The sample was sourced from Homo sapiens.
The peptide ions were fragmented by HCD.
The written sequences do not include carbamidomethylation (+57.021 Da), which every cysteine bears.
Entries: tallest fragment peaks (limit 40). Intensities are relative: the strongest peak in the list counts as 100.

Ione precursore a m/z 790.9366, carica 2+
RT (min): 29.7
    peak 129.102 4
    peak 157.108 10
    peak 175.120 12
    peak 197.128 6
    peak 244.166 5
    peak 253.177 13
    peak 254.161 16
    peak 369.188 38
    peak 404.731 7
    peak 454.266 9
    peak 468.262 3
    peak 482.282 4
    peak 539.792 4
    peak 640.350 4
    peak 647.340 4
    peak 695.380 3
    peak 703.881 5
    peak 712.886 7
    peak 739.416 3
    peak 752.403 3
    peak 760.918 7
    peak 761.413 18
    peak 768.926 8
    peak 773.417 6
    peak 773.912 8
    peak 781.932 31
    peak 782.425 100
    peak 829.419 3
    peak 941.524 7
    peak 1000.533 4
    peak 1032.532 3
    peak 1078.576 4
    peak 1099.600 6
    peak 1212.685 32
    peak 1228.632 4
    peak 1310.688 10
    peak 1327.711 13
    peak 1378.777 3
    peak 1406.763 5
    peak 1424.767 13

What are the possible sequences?
1) RPDIVNFVHTNLR (near certain, 99%)

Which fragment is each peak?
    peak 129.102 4 [unknown]
    peak 157.108 10 [y1-H2O]
    peak 175.120 12 [y1]
    peak 197.128 6 [unknown]
    peak 244.166 5 [unknown]
    peak 253.177 13 [unknown]
    peak 254.161 16 [b2]
    peak 369.188 38 [b3]
    peak 404.731 7 [unknown]
    peak 454.266 9 [unknown]
    peak 468.262 3 [unknown]
    peak 482.282 4 [unknown]
    peak 539.792 4 [b9++]
    peak 640.350 4 [y5]
    peak 647.340 4 [b11++]
    peak 695.380 3 [b6]
    peak 703.881 5 [b12++]
    peak 712.886 7 [y12++]
    peak 739.416 3 [y6]
    peak 752.403 3 [unknown]
    peak 760.918 7 [unknown]
    peak 761.413 18 [unknown]
    peak 768.926 8 [unknown]
    peak 773.417 6 [unknown]
    peak 773.912 8 [unknown]
    peak 781.932 31 [precursor-H2O++]
    peak 782.425 100 [precursor-NH3++]
    peak 829.419 3 [unknown]
    peak 941.524 7 [b8]
    peak 1000.533 4 [y8]
    peak 1032.532 3 [unknown]
    peak 1078.576 4 [b9]
    peak 1099.600 6 [y9]
    peak 1212.685 32 [y10]
    peak 1228.632 4 [unknown]
    peak 1310.688 10 [y11-NH3]
    peak 1327.711 13 [y11]
    peak 1378.777 3 [unknown]
    peak 1406.763 5 [b12]
    peak 1424.767 13 [y12]